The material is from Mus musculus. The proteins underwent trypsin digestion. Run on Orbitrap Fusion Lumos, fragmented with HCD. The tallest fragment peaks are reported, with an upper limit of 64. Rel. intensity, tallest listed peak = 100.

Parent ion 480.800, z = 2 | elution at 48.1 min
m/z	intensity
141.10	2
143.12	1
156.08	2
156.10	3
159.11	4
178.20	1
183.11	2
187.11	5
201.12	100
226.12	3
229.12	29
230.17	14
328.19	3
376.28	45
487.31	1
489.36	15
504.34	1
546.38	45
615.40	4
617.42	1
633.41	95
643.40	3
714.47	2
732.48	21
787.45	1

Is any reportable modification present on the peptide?
Yes: a TMT 6/10/11-plex tag on K7.

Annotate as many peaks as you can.
376.28 = y1+ +K(+229.16) | 489.36 = y2+ +L | 546.38 = y3+ +G | 633.41 = y4+ +S | 732.48 = y5+ +V | 229.12 = b2+ +DI | 328.19 = b3+ +V | 615.40 = y4-H2O+ | 714.47 = y5-H2O+ | 201.12 = a2+ | 159.11 = int(VS-CO) | 187.11 = int(VS) | 230.17 = intact tag

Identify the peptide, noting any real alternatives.
DIVSGLK(+229.16) (prob. 0.99)

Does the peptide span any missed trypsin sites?
No.

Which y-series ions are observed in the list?
y1, y2, y3, y4 and y5.

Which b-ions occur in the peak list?
b2 and b3.

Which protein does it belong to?
Rho GDP-dissociation inhibitor 2 (Arhgdib, Q61599), residues 117 to 123.